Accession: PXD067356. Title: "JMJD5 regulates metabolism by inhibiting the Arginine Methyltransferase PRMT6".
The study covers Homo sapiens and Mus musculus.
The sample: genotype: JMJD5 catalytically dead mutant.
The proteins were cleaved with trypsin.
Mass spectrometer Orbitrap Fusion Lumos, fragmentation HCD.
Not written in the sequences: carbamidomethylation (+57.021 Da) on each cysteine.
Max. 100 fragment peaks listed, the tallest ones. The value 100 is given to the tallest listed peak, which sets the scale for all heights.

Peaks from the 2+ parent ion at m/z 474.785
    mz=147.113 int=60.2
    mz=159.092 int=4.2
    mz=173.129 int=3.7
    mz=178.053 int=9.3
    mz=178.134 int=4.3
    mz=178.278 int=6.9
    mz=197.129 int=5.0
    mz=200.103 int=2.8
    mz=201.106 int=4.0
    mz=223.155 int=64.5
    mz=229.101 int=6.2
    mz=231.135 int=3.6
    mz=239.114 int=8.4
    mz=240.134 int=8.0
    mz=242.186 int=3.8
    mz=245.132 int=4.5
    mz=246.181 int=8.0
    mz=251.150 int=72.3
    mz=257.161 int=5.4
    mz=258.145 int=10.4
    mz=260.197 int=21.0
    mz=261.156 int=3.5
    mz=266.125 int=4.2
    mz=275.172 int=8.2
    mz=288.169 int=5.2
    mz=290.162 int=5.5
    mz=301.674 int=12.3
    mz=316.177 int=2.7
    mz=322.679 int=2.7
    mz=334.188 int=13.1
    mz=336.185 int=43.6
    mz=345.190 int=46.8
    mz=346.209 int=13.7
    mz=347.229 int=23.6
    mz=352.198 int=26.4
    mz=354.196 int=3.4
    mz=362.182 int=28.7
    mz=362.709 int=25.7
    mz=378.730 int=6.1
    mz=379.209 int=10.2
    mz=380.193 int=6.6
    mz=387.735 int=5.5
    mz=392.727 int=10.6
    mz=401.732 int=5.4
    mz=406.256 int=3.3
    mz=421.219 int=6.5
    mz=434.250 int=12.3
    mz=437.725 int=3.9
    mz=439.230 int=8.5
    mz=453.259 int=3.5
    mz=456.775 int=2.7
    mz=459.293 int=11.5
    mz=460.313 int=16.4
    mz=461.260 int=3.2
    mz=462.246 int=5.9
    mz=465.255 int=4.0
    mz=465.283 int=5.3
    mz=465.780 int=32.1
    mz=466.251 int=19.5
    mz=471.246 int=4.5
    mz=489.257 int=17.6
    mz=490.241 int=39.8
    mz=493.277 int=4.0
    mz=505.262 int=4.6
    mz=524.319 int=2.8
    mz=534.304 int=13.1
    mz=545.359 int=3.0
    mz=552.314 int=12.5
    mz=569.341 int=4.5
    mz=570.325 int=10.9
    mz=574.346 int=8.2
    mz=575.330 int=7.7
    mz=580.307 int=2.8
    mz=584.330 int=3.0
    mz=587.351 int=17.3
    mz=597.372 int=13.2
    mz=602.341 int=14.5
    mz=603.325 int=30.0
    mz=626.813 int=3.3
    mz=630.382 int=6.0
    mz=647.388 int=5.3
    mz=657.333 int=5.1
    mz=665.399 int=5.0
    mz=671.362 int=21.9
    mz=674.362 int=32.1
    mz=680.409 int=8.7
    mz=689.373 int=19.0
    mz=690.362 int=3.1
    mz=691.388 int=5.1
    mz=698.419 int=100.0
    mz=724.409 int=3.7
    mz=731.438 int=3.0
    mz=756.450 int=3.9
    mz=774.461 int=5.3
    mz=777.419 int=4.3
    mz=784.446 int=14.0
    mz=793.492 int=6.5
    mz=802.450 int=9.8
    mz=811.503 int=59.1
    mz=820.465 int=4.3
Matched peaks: 698.419 is y6, 251.150 is b2, 223.155 is a2, 147.113 is y1, 811.503 is y7, 345.190 is b6^2, 336.185 is b6-H2O^2, 465.780 is p-H2O^2, 352.198 is b3, 347.229 is y3, 671.362 is b6-H2O, 260.197 is y2, 689.373 is b6, 489.257 is b4, 460.313 is y4, 602.341 is b5, 784.446 is b7-H2O, 597.372 is y5, 334.188 is b3-H2O, 301.674 is b5^2, 392.727 is b7-H2O^2, 802.450 is b7, 680.409 is y6-H2O, 439.230 is internal THLS, 239.114 is internal TH, 574.346 is a5, 793.492 is y7-H2O, 401.732 is b7^2, 774.461 is a7, 465.283 is internal LTHL, 245.132 is b4^2, 471.246 is b4-H2O, 242.186 is y2-H2O, 406.256 is y7^2, 461.260 is a4, 584.330 is b5-H2O
Ranked matches:
  HLTHLSLK: 99%
PTMs: none; Cleavages seen: 7 of 7; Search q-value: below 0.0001; Taxon: Homo sapiens; Measured neutral mass: 947.555 Da; Order not fixed by the main ion series: none